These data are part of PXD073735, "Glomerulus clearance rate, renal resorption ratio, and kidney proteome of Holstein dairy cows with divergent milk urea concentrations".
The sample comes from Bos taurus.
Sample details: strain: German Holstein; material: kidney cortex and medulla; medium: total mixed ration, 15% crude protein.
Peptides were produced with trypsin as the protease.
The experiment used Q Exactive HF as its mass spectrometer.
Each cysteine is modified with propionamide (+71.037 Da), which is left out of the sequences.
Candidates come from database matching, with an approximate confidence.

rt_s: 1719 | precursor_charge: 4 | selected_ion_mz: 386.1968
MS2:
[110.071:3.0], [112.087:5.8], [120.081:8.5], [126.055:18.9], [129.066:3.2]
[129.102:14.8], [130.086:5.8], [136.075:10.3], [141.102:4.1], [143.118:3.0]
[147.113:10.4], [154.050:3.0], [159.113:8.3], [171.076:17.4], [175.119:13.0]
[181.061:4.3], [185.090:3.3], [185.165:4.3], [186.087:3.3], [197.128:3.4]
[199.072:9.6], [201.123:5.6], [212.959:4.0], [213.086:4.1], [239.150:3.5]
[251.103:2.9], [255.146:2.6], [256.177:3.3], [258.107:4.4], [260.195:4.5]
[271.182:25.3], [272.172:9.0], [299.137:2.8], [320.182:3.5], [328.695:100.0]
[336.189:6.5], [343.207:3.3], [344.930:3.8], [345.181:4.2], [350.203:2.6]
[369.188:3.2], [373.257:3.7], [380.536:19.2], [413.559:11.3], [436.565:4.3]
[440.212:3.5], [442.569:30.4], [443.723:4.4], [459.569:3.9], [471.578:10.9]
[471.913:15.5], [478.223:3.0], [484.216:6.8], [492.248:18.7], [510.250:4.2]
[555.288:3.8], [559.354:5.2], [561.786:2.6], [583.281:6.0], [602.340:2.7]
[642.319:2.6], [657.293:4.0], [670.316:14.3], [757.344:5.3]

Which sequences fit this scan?
ESSVRPDDDRIPR
Reliability: 0.99

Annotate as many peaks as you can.
imm(R-NH3) (112.087), y1 (175.119), int PD-CO (185.090), b2-H2O (199.072), int PD (213.086), y2-NH3 (255.146), int VR (256.177), y4^2+ (271.182), y2 (272.172), y5-NH3^2+ (320.182), y5^2+ (328.695), int SVR (343.207), int RPD (369.188), y9^3+ (380.536), y10^3+ (413.559), y11^3+ (442.569), y7^2+ (443.723), y12^3+ (471.578), y12^3+ isotope (471.913), int RPDD (484.216), y8^2+ (492.248), y9-NH3^2+ (561.786)

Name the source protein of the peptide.
Eukaryotic translation initiation factor 3 subunit A (EIF3A, A0AAA9S6A7), residues 947 to 959.